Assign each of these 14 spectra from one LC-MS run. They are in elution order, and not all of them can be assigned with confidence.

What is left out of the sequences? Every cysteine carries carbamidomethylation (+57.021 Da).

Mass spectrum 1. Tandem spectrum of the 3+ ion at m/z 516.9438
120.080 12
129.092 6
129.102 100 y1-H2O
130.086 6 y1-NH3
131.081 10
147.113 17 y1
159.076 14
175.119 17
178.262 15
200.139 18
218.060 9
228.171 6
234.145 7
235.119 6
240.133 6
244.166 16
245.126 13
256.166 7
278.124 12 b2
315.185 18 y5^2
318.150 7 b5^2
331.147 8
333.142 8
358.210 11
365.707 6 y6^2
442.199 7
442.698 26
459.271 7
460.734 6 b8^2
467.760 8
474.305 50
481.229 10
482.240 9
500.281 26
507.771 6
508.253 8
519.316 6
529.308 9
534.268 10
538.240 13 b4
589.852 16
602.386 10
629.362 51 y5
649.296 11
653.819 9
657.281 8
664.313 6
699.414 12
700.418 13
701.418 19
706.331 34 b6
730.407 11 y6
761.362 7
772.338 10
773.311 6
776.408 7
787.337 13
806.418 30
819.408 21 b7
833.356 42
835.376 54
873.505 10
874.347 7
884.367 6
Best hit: [+43.0058]-PHPYPALTPEQKK, very likely
PTMs: carbamylation on the N-terminus
Backbone bonds with an ion: 7 of 12

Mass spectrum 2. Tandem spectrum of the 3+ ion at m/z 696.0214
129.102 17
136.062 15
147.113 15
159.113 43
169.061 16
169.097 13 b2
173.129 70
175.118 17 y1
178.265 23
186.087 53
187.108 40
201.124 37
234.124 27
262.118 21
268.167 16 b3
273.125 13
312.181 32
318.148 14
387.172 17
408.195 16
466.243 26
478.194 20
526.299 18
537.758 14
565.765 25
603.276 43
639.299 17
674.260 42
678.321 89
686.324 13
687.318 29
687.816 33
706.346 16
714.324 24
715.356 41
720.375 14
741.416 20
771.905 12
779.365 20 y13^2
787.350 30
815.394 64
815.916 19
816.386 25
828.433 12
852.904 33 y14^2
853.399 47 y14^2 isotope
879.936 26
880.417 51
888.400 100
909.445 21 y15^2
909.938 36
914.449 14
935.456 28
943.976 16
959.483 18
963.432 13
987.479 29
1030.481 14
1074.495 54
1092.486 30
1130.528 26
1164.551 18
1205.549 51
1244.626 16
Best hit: APVIFSHSSAYSLCPHRR selected as M+1, very likely
PTMs: only the fixed ones
Backbone bonds with an ion: 5 of 17

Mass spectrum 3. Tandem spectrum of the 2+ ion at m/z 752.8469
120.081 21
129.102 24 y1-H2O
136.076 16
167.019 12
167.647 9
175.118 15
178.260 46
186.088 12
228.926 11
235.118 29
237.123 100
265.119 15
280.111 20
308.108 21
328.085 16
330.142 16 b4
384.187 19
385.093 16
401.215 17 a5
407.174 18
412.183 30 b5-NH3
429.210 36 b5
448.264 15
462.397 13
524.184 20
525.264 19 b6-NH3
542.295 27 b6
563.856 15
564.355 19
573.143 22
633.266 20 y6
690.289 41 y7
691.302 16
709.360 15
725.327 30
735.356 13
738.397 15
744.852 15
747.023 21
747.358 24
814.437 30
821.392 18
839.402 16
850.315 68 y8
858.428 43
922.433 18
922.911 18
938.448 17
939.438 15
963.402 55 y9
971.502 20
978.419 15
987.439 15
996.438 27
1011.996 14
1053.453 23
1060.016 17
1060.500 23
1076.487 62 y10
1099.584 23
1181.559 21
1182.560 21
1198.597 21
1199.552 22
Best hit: SGANVLICGPN[+0.9840]GCGK, likely

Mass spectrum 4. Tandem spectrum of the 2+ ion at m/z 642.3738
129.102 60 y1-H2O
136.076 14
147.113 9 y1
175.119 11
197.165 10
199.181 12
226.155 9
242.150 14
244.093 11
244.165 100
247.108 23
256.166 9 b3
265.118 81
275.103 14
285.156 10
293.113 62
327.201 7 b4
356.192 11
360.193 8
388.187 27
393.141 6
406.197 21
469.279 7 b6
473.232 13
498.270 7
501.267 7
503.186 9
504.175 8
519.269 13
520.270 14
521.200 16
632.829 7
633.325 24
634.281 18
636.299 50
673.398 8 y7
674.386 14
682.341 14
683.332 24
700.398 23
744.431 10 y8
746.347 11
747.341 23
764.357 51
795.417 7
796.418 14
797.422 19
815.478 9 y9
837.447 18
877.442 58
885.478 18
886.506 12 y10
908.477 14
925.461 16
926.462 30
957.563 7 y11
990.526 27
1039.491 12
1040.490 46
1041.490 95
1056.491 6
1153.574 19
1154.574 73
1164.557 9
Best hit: AAIAAAAAAAAAK[+43.0058]AK, toss-up

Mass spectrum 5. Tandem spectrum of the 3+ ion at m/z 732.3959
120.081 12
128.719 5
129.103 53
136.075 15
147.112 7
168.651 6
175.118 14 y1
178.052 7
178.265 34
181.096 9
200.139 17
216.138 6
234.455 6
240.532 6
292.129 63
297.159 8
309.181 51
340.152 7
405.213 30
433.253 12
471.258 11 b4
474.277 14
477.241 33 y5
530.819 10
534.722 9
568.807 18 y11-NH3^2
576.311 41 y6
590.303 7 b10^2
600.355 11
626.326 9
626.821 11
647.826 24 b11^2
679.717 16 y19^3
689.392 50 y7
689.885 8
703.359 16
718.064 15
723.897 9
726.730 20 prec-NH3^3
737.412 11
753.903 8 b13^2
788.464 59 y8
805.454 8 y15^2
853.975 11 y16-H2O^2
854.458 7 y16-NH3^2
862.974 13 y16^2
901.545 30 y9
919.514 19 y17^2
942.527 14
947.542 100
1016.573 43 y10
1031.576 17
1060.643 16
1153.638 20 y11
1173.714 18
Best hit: [+43.0058]-DAKLDKSQIHDIVLVGGSTR, toss-up / DAK[+43.0058]LDKSQIHDIVLVGGSTR, long shot

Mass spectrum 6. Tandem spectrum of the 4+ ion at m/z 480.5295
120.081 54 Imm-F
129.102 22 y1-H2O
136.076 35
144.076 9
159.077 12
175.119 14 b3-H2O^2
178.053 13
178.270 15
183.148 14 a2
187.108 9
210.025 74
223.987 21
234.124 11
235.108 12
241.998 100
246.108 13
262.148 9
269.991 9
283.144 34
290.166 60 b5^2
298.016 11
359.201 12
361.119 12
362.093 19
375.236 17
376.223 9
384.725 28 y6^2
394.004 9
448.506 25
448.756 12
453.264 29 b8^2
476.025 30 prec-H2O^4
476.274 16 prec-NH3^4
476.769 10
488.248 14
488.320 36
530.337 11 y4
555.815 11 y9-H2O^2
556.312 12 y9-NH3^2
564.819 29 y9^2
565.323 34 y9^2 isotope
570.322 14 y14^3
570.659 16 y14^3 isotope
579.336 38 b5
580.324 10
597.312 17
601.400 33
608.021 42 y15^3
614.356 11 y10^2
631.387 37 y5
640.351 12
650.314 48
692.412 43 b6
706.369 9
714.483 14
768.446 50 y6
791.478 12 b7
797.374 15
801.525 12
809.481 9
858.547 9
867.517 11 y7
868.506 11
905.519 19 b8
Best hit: PIRPDIVNFVHTNLRK, near certain
PTMs: none
Backbone bonds with an ion: 10 of 15

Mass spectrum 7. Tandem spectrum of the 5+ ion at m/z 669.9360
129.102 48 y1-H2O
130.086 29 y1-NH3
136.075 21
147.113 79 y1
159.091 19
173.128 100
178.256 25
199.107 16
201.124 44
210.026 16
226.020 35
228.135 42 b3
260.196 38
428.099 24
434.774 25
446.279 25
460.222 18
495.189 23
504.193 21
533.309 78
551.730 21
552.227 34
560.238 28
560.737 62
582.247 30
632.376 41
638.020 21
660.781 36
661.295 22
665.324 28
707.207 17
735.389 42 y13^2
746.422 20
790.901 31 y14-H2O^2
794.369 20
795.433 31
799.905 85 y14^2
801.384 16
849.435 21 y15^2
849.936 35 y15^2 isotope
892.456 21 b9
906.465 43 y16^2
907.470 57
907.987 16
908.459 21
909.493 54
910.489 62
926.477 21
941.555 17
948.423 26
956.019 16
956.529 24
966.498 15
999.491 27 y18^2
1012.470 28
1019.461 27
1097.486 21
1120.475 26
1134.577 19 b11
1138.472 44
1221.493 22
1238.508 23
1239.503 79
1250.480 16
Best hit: AGVLADDHLIEVN[+0.9840]GENVENASHEEVVEKVTK, toss-up / AGVLADDHLIEVNGENVENASHEEVVEKVTK selected as M+1, toss-up

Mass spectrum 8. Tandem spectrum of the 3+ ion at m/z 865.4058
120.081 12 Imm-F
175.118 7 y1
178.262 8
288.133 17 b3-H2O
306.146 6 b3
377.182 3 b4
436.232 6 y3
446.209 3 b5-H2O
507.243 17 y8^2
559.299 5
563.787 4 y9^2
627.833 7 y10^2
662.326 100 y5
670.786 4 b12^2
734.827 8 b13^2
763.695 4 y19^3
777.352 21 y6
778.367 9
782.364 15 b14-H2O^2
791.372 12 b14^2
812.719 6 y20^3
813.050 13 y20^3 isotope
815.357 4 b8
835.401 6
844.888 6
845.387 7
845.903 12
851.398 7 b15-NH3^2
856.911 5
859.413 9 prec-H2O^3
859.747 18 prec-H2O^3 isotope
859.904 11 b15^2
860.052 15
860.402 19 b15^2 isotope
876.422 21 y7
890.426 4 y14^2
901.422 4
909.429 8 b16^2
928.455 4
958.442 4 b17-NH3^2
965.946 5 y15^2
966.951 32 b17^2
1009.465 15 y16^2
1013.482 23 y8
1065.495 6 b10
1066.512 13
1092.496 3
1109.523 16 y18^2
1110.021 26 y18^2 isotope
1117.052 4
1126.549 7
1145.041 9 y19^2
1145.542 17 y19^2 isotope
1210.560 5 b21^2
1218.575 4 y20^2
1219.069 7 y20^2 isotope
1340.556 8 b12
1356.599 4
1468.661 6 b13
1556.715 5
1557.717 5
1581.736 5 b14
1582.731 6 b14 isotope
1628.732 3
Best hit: GTFASLSELHCDKLHVDPENFR plus a sodium ion in place of a proton (+21.982 Da), site not determined, very likely

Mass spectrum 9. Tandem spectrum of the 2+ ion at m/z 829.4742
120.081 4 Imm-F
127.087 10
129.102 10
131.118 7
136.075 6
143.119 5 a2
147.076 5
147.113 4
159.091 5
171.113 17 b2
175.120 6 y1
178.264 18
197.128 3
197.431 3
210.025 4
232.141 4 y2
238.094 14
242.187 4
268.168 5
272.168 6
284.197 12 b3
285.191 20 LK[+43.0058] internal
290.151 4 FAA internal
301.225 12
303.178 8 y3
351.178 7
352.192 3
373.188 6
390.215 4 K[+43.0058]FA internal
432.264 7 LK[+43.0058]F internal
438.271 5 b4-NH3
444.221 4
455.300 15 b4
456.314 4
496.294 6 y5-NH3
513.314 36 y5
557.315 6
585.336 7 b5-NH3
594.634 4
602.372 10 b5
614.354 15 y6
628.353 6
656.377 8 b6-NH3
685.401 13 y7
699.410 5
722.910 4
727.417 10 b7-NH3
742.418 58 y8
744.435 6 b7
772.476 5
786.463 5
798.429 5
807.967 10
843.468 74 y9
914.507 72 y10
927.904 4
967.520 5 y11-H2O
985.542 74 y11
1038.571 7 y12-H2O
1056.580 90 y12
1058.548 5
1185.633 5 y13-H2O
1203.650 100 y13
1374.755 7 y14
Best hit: AVLK[+43.0058]FAAATGATPIAGR, very likely
PTMs: carbamylation on K4
Backbone bonds with an ion: 14 of 16

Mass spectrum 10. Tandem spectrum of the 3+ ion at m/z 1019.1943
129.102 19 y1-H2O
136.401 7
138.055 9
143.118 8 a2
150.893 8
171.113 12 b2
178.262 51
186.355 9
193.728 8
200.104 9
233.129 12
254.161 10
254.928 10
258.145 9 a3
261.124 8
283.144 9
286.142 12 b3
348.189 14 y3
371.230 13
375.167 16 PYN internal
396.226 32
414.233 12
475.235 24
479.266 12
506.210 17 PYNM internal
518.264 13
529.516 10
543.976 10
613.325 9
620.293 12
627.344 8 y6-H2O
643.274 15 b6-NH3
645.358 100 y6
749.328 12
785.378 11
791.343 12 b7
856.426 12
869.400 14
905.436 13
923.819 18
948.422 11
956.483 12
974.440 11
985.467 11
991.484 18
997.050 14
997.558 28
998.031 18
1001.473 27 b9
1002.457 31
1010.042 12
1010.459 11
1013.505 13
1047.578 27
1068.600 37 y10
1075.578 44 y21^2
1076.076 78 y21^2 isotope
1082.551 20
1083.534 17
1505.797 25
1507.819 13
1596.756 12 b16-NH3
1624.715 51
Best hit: GLDPYNMLPPKAASGTKEDPNLVPSISNK selected as M+2, very likely
PTMs: none
Backbone bonds with an ion: 8 of 28

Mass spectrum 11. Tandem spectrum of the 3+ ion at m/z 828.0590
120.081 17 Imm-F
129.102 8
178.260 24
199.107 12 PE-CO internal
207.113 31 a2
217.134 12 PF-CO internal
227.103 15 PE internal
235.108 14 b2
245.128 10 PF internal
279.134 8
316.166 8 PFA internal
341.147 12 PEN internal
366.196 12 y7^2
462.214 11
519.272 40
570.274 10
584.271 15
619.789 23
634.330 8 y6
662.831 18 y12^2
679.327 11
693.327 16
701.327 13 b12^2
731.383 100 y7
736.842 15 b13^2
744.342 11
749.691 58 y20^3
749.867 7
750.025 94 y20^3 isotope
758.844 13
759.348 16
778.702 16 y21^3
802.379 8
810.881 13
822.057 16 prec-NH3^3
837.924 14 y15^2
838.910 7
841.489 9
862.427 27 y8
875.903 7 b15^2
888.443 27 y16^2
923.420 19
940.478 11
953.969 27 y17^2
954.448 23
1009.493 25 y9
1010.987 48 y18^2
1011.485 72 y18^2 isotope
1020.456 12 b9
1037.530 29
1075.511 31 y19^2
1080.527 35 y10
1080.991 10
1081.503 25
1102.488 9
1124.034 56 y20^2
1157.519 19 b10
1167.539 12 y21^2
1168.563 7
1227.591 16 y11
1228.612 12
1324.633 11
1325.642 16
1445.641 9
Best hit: FSPENMTGRHPFAFMPFSAGPR selected as M+1, near certain
PTMs: none
Backbone bonds with an ion: 15 of 21

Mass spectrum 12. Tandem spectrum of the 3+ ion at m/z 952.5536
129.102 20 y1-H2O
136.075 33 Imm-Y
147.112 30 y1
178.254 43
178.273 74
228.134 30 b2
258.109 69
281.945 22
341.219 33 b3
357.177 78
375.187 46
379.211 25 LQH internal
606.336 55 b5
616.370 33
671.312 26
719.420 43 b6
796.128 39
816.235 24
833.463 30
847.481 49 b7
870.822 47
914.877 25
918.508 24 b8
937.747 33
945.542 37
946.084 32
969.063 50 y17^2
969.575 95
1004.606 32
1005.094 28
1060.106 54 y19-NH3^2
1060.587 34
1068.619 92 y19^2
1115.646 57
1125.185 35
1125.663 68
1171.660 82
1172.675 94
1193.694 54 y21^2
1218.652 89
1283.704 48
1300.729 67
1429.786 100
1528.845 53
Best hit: LNLQHIQAPLPLTLVRPHIYGYAVK selected as M+1, very likely
PTMs: none
Backbone bonds with an ion: 8 of 24

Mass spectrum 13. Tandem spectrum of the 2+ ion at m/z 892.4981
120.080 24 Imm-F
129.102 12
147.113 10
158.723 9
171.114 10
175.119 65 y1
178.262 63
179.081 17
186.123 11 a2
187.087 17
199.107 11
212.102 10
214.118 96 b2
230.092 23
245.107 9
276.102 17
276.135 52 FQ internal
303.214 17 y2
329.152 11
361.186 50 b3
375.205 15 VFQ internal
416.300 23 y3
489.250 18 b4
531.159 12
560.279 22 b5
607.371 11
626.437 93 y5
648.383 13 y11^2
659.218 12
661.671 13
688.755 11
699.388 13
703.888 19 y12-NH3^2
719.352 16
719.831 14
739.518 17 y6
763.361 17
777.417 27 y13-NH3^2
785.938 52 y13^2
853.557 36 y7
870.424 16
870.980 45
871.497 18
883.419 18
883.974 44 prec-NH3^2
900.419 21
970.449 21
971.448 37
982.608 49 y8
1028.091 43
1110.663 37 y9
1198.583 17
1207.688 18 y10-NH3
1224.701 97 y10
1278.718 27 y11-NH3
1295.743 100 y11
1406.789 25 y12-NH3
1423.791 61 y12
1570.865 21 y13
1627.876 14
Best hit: [+43.0058]-AVFQANQENLPILKR, very likely
PTMs: carbamylation on the N-terminus
Backbone bonds with an ion: 12 of 14

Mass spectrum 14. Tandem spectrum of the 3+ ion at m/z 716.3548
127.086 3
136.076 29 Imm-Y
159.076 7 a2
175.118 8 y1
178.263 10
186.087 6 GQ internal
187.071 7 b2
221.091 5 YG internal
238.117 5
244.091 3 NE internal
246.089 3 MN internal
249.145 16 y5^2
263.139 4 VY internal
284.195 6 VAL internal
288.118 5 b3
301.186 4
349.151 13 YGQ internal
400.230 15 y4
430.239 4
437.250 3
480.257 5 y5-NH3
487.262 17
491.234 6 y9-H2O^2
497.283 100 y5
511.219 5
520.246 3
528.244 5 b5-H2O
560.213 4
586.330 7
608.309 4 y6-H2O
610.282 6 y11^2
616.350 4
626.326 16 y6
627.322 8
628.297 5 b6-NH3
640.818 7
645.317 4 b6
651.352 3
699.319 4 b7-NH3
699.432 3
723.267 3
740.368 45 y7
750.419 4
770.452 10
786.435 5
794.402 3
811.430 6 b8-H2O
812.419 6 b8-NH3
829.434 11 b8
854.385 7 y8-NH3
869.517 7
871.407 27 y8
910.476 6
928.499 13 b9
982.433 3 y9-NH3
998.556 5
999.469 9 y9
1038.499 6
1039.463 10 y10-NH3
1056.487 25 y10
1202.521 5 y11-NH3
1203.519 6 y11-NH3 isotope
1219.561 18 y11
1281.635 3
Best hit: DATSK[+43.0058]VALVYGQMNEPPGAR, very likely
PTMs: carbamylation on K5
Backbone bonds with an ion: 13 of 19

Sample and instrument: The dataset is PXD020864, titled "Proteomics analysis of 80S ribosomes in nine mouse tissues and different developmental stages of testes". The sample was prepared from Mus musculus. Proteins were cut into peptides with trypsin. These are HCD spectra acquired on Orbitrap Fusion Lumos.